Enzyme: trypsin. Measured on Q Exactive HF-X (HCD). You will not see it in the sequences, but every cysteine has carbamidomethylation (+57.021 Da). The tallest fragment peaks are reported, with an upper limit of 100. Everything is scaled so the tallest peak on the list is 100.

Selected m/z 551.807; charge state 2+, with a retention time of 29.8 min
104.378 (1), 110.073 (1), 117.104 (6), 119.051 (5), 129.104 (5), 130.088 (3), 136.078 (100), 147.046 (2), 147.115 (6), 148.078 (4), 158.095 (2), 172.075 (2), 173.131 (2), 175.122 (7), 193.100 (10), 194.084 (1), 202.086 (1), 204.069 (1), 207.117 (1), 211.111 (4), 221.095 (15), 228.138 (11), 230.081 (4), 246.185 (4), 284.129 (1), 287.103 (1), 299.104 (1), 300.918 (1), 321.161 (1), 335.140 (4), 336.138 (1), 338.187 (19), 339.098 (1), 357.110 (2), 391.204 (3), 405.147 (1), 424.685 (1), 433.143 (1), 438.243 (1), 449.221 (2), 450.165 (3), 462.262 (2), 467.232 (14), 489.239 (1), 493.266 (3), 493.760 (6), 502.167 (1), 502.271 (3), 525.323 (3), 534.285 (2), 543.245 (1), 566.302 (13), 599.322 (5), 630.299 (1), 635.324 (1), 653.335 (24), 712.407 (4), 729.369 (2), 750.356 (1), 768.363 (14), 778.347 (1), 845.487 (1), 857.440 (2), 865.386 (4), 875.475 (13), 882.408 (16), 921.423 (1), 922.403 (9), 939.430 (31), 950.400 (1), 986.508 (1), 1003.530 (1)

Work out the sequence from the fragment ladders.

Charge 2+ and m/z 551.807 put the neutral mass of the precursor at 1101.599 Da.

y ladder, starting at 19.018 for water plus a proton, read from the C-terminus:
y1 147.115: +128.097 = K
y2 246.185: +99.070 = V
y4 462.262: +216.077 = possibly D + T, or E + S
y5 599.322: +137.060 = H
y6 712.407: +113.085 = L/I
y7 875.475: +163.068 = Y
y8 1003.530: +128.055 = Q
Subtracting the last y ion from MH+: 99.08 = V

b series from the N-terminal end, starting value H+ (1.007):
b2 228.138: +227.131 = possibly A + R, or L/I + N, or Q + V
b3 391.204: +163.066 = Y

That gives VQYLH[216.077 Da]VK; these steps do not settle the rest. Any L could be I.

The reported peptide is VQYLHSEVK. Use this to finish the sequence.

216.077: SE, 216.075 by calculation
Its calculated mass is 1101.582 Da, and the precursor gives 1101.599.

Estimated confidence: confident, 99%
Fragment ions: imm(H) = 110.07 | y1-H2O = 129.10 | y1-NH3 = 130.09 | imm(Y) = 136.08 | y1 = 147.12 | b2-NH3 = 211.11 | b2 = 228.14 | y2 = 246.19 | b3 = 391.20 | y7++ = 438.24 | y4 = 462.26 | y8-H2O++ = 493.27 | y8-NH3++ = 493.76 | y8++ = 502.27 | y5 = 599.32 | y6 = 712.41 | y7 = 875.48 | y8-NH3 = 986.51 | y8 = 1003.53
Another precursor seems to contribute: YGNDSVEYR, charge 2, m/z 551.75; its peaks: y1 = 175.12 | b2 = 221.10 | b3 = 335.14 | y2 = 338.19 | y3 = 467.23 | y4 = 566.30 | y5 = 653.34 | y6 = 768.36 | y7 = 882.41 | y8 = 939.43